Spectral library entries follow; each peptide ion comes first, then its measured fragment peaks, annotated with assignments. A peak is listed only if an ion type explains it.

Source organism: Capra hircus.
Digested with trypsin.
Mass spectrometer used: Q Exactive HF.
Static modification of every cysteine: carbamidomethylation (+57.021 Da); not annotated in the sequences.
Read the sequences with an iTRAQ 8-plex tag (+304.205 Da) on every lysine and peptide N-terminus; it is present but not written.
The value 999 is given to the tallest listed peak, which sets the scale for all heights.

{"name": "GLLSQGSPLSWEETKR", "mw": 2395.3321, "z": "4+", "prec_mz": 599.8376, "mass_to_charge": [101.071, 158.093, 159.090, 175.119, 183.149, 186.086, 201.124, 211.144, 216.098, 273.120, 280.166, 298.176, 354.735, 362.230, 419.254, 447.319, 475.315, 483.779, 560.403, 576.818, 588.398, 620.334, 657.421, 675.432, 676.875, 708.469, 725.402, 768.919, 769.415, 797.429, 797.931, 837.505, 860.513, 966.547, 1152.625, 1239.659, 1352.750], "int": [160, 31, 45, 127, 260, 42, 39, 93, 112, 55, 41, 87, 33, 678, 33, 354, 999, 52, 80, 93, 367, 297, 129, 94, 145, 49, 255, 31, 36, 64, 70, 73, 53, 108, 89, 157, 36], "annotation": ["imm(Q)", "y1-NH3", "imm(W)", "y1", "int PL-CO", "int QG", "int LS", "int PL", "int SQ", "int SQG", "int SPL-H2O", "int SPL", "y3++", "b1", "y4++", "a2", "b2", "y5++", "a3", "y6++", "b3", "y7++", "b4-H2O", "b4", "y8++", "y3", "y9++", "y10++", "y10++ isotope", "y11++", "y11++ isotope", "y4", "b6", "y5", "y6", "y7", "y8"]}
Match probability: 0.99

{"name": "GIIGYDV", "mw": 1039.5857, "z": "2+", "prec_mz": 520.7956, "mass_to_charge": [136.076, 215.104, 233.114, 305.209, 362.230, 447.318, 475.313, 560.404, 588.394, 645.418], "int": [999, 72, 214, 53, 943, 449, 797, 67, 210, 255], "annotation": ["imm(Y)", "y2-H2O", "y2", "whole tag", "b1", "a2", "b2", "a3", "b3", "b4"]}
Match probability: 0.90